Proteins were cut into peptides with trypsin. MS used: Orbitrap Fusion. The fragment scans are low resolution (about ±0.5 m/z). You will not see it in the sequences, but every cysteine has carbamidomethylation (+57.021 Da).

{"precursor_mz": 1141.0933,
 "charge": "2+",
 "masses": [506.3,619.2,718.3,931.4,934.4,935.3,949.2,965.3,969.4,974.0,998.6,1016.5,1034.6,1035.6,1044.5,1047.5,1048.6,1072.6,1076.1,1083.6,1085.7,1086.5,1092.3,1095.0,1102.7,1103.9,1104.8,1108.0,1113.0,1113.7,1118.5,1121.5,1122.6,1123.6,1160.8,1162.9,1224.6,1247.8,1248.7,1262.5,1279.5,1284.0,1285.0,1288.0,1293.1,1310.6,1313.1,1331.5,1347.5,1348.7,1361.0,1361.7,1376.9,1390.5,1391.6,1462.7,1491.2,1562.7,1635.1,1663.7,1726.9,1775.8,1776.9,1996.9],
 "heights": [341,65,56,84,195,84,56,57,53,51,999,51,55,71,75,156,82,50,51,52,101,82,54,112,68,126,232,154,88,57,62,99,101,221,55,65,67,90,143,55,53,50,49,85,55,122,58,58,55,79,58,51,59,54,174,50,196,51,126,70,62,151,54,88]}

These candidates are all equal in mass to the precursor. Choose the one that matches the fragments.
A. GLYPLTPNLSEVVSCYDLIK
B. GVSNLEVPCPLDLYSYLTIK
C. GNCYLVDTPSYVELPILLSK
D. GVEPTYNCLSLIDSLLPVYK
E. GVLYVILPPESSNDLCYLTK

The peptide is GVEPTYNCLSLIDSLLPVYK (D).

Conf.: 99%
Fragment matches:
998.6  y17^2
506.3  y4
934.4  y8
1047.5  y9
1775.8  b16
1635.1  y14
1121.5  b10
1247.8  y11
1113.0  y19^2
935.3  y8 13C
1048.6  y9 13C
1361.0  y12
1347.5  b12
1160.8  y10
1034.6  b9
1776.9  b16 13C
1016.5  b9-H2O
1462.7  b13